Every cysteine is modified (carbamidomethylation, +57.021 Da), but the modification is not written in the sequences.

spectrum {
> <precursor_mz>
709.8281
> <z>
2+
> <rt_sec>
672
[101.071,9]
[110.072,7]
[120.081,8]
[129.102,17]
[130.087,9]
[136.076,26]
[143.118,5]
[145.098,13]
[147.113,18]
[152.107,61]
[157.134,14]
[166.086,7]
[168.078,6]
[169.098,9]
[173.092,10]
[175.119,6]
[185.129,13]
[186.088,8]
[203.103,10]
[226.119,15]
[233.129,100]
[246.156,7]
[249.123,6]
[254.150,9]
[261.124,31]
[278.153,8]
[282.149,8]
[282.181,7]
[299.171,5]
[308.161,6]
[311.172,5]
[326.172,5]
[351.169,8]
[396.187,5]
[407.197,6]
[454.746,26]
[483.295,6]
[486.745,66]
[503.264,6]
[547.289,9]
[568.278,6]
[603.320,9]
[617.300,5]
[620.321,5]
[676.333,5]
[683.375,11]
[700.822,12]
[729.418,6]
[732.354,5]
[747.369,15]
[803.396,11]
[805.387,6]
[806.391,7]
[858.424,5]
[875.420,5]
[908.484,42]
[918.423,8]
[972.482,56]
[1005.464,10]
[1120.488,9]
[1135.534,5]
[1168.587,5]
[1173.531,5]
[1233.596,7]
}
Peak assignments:
101.071 → a1
129.102 → y1-H2O
130.087 → y1-NH3
147.113 → y1
168.078 → b2-H2O
186.088 → b2
261.124 → y2-NH3
278.153 → y2
282.149 → b3-NH3
299.171 → b3
396.187 → b4-H2O
407.197 → y3
603.320 → y4
700.822 → parent-H2O^2
732.354 → y5
803.396 → y6
918.423 → y7
1005.464 → y8
1120.488 → y9
Top hit: QGLDSDAEK[Crotonyl]EMK
Estimated probability: 0.99
Modified residues: crotonylation on K9 | Matched intensity: 23% | Cleavages seen: 10 of 11 | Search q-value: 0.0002 | From protein: Thiol:disulfide interchange protein DsbC (dsbC, P0AEG7) | Position in protein: 146-157 | Observed mass: 1417.642 Da | Stretches of unproven order: Q1-G2

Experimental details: The sample was prepared from Escherichia coli. Recorded for this sample: material: whole-cell protein; genotype: wild type; extract: crotonyl-lysine peptide enrichment. The proteins had been digested by trypsin. MS2 spectra: HCD, acquired on Q Exactive.